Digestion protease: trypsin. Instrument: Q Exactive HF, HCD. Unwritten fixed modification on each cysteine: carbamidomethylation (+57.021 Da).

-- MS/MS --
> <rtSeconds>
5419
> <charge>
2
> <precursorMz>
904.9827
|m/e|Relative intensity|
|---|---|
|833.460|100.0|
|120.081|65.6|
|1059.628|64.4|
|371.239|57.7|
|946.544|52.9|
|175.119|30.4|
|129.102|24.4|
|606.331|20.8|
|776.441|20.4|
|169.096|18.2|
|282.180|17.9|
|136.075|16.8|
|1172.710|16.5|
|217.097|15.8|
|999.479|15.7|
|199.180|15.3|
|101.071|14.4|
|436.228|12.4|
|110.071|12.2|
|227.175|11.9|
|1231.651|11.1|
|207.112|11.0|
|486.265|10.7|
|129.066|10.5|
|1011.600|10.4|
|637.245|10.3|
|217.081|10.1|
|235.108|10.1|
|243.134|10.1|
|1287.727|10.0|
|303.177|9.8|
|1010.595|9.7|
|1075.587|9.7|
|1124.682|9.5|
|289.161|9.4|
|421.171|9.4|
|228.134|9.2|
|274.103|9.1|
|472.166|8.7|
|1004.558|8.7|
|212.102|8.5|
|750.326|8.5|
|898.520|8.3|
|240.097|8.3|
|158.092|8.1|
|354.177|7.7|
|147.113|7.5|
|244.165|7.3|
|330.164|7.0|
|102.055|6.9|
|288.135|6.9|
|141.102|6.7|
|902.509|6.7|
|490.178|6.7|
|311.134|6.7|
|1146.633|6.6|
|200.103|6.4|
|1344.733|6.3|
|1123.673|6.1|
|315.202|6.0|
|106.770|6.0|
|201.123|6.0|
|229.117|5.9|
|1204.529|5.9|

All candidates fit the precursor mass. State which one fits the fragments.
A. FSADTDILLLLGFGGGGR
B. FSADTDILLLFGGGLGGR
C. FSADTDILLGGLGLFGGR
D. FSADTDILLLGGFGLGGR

FSADTDILLGGLGLFGGR, choice C.

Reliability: almost certain, 99%
Fragment assignments: {"immonium F": 120.081, "y1-NH3": 158.092, "y1": 175.119, "int IL-CO": 199.180, "int DI-CO": 201.123, "a2": 207.112, "int DT": 217.081, "b2-H2O": 217.097, "int IL": 227.175, "int LGG": 228.134, "int DI": 229.117, "b2": 235.108, "int SAD": 274.103, "b3-H2O": 288.135, "y3": 289.161, "int TDI": 330.164, "b4": 421.171, "y4": 436.228, "y6": 606.331, "b6": 637.245, "b7": 750.326, "y8": 776.441, "y9": 833.460, "y10": 946.544, "y11": 1059.628, "y12": 1172.710, "y13": 1287.727}
Likely co-fragmented peptide: GLLRPSTATLLLEAQAATGFLVDPVR (3+, m/z 903.85): y3 371.239, y4 486.265, y8 902.509, b10 1010.595, b11 1123.673